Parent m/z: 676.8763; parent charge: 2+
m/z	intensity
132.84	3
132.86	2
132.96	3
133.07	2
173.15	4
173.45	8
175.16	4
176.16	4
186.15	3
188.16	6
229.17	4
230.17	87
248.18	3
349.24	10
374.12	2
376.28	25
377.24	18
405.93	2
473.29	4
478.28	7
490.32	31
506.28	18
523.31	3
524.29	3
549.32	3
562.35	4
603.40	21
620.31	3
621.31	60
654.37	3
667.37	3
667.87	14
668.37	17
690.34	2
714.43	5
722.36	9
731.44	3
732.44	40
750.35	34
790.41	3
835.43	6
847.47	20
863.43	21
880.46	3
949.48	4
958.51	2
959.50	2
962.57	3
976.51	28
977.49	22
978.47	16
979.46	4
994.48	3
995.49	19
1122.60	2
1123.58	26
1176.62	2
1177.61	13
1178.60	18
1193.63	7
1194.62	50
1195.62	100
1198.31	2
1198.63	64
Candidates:
* (tmt)-FEDEINK(tmt) - 0.99
Modifications: a TMT 6/10/11-plex tag on the N-terminus and a TMT 6/10/11-plex tag on K7 | Elemental formula: C55[13C]8H99N11[15N]2O19 | Precursor error: -0.6 ppm | Cleavages seen: 6 of 6 | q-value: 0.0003 | Measured neutral mass: 1351.738 Da
Ion assignments: tag ion 230.17 | a1 349.24 | internal EDE 374.12 | y1 376.28 | b1 377.24 | y2-NH3 473.29 | a2 478.28 | y2 490.32 | b2 506.28 | y3 603.40 | b3 621.31 | p-H2O²⁺ 667.87 | p-H2O²⁺ M+1 668.37 | y4-H2O 714.43 | a4 722.36 | y4 732.44 | b4 750.35 | y5 847.47 | b5 863.43 | y6-H2O 958.51 | y6 976.51

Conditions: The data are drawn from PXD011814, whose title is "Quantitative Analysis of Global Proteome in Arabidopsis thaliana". The sample was taken from Arabidopsis thaliana. Recorded for this sample: material: seedling. Cleavage enzyme: trypsin. Fragmentation was carried out by HCD, with Q Exactive as the instrument.